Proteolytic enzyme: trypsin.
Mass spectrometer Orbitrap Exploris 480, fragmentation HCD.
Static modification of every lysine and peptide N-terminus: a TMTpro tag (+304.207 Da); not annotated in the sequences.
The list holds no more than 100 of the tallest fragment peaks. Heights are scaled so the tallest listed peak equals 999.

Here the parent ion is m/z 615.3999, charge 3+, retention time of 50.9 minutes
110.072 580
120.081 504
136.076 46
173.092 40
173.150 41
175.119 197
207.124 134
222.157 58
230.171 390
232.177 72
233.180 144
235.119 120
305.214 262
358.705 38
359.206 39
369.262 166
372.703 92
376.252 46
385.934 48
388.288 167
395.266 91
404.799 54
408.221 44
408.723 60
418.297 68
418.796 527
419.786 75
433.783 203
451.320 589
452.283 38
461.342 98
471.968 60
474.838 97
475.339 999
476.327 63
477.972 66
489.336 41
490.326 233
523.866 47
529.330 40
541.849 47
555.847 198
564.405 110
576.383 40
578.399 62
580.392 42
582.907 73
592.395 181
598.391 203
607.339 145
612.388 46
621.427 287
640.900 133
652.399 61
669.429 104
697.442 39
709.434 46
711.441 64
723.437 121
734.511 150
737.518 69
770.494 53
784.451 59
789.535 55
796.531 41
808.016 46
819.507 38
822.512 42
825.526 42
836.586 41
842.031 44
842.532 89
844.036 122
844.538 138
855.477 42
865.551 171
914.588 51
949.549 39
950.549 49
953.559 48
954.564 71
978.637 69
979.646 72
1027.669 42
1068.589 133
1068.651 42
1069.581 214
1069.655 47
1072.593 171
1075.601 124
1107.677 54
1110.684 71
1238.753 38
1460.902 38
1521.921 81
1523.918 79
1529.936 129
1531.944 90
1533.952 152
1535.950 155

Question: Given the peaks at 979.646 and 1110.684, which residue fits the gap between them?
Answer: Between the peaks lies a gap of 131.038, matching methionine (M), for which the residue mass is 131.040.

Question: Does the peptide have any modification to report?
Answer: Modifications to report: none.

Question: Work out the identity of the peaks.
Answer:
ion	m/z
y1	451.320
y2	564.405
y3	621.427
y4	734.511
y5	865.551
y6	978.637
y7	1107.677
b1	737.518
b1 2+	369.262
b2 2+	433.783
b3	979.646
b3 2+	490.326
b4	1110.684
b4 2+	555.847
b5 2+	612.388
b6 2+	640.900
b7 2+	697.442
whole tag	305.214

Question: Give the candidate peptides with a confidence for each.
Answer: KEIMLGLK, probability 99%

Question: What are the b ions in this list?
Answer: b1, b2, b3, b4, b5, b6 and b7.

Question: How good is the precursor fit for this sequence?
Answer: Calculation gives m/z 615.4002, hence an error of -0.4 ppm.

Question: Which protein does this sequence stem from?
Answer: Glutamine--fructose-6-phosphate aminotransferase [isomerizing] 1 (Gfpt1, P47856), residues 520 to 527.